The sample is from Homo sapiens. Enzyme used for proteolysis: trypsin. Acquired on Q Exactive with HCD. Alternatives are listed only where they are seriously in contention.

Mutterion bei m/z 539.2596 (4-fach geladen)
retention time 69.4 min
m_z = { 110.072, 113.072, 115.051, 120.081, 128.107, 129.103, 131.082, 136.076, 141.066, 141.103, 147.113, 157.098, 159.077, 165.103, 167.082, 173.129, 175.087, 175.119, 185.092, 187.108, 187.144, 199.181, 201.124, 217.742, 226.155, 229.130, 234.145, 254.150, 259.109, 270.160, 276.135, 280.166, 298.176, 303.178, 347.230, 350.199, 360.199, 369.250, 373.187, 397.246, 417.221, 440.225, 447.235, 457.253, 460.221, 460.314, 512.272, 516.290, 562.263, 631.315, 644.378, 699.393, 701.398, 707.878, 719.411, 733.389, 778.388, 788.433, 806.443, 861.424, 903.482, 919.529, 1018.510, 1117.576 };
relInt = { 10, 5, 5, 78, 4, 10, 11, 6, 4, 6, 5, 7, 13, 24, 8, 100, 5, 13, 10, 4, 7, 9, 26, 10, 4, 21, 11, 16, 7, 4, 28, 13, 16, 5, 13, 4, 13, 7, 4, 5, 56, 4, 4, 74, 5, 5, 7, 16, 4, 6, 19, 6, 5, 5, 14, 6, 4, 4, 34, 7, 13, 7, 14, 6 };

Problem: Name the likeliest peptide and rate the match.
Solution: FQVDK[+114.0429]VNFHM[+15.9949]FDVGGQR
Estimated confidence: 99%
Close rivals: -

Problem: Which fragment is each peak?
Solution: 175.119 (y1), 303.178 (y2), 360.199 (y3), 417.221 (y4), 516.290 (y5), 631.315 (y6), 778.388 (y7), 276.135 (b2), 861.424 (y8-CH4SO), 259.109 (b2-NH3), 110.072 (imm(H)), 120.081 (imm(F))

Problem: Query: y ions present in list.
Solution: y1, y2, y3, y4, y5, y6 and y7.

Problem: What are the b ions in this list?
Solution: b2.

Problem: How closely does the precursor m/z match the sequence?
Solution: Using the theoretical m/z of 539.2601, one obtains an error of -0.9 ppm.

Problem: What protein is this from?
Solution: Guanine nucleotide-binding protein G(s) subunit alpha isoforms short (GNAS, P63092), residues 212 to 228; number of other genes with the same peptide: 1.